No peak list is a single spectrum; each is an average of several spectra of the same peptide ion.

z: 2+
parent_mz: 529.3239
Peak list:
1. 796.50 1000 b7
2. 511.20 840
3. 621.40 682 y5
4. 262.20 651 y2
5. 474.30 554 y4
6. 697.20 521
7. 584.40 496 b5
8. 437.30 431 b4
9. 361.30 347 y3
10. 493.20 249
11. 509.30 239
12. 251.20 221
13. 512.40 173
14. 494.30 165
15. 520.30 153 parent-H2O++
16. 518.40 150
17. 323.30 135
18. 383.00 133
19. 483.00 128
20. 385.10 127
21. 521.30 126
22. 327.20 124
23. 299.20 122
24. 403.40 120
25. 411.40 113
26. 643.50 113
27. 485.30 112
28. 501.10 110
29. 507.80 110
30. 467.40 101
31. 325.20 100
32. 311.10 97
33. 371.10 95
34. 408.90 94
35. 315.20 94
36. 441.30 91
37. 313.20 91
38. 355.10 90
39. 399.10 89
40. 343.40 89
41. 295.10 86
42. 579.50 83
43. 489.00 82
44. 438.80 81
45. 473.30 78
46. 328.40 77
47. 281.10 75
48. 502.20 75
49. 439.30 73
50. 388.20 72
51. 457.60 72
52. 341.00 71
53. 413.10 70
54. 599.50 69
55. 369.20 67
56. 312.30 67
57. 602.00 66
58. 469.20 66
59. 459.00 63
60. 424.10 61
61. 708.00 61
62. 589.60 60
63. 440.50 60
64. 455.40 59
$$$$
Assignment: Q(-17.03)VLLFLVSR
How sure: 0.90
Modified residues: cyclisation to pyroglutamate on Q1 | Elemental formula: C51H84N12O12 | Calculated monoisotopic mass: 1056.6332 Da | Protein: Uncharacterized FAD-binding protein C12C2.03c (SPBC12C2.03c, Q09744) | Residues: 269-277 | Protein's organism: Schizosaccharomyces pombe | Order not fixed by the main ion series: Q1-L4, S8-R9

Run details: Organism of origin: Schizosaccharomyces pombe. Fragmentation: CID. The fragment scans are low resolution (about ±0.5 m/z).